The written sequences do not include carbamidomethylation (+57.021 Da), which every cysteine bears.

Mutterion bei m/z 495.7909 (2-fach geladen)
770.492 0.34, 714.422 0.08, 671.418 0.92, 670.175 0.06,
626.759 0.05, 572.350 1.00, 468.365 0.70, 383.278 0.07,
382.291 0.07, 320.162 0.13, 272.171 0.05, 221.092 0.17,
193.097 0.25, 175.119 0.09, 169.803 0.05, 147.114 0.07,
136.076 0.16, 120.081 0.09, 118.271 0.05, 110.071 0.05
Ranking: {"GYVVGQVLR": "confident"}
Modified residues: none
Formula: C45H75N13O12
Precursor error: +1.4 ppm
Intensity explained: 69%
Bond coverage: 4 of 8
Taxon: Rattus norvegicus
Residues whose order the peaks leave open: G1-Y2, G5-L8
Annotation: 572.350 y5, 671.418 y6, 770.492 y7, 193.097 a2, 221.092 b2, 136.076 imm Y, 320.162 b3, 175.119 y1

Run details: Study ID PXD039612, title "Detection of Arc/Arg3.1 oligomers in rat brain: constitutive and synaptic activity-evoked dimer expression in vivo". The biological source of the sample is Rattus norvegicus. The digest was prepared with trypsin. Data were collected with HCD fragmentation on Orbitrap Exploris 480.